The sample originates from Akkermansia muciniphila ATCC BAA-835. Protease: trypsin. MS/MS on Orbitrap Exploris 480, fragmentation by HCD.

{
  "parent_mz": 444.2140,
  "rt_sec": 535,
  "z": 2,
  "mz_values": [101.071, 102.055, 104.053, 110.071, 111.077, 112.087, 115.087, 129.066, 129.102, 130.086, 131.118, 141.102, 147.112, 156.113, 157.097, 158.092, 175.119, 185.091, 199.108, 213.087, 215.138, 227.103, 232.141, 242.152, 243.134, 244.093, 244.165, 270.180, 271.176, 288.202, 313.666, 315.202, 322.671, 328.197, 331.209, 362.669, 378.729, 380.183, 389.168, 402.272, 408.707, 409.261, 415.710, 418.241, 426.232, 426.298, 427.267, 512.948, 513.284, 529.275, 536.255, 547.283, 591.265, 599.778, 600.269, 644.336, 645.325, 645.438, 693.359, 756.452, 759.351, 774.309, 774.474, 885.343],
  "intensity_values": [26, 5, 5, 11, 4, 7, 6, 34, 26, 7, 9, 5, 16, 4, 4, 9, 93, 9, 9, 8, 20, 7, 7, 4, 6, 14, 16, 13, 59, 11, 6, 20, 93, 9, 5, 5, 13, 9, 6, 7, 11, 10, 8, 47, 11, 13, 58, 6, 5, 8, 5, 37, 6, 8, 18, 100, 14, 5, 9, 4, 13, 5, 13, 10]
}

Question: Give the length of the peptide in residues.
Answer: It has 9 residues.

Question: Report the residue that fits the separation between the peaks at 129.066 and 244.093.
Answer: Here the gap is 115.027, a match for aspartate (D) with its residue mass of 115.027.

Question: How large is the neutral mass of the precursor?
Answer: Subtract 1.00728 from the m/z and multiply the result by 2: 886.413 Da.

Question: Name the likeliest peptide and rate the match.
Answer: GADPESVGR (near certain, 99%)

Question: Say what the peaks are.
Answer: 101.071 a2, 102.055 immonium E, 112.087 immonium R-NH3, 129.066 b2, 129.102 int VG-CO, 157.097 int VG, 158.092 y1-NH3, 175.119 y1, 185.091 int DP-CO, 199.108 int PE-CO, 213.087 int DP, 227.103 int PE, 232.141 y2, 244.093 b3, 313.666 y6-H2O 2+, 322.671 y6 2+, 331.209 y3, 380.183 y7 2+, 418.241 y4, 529.275 y5-H2O, 547.283 y5, 644.336 y6

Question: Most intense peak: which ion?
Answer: That peak, m/z 644.336, is y6: the last 6 residues (PESVGR), charge 1+.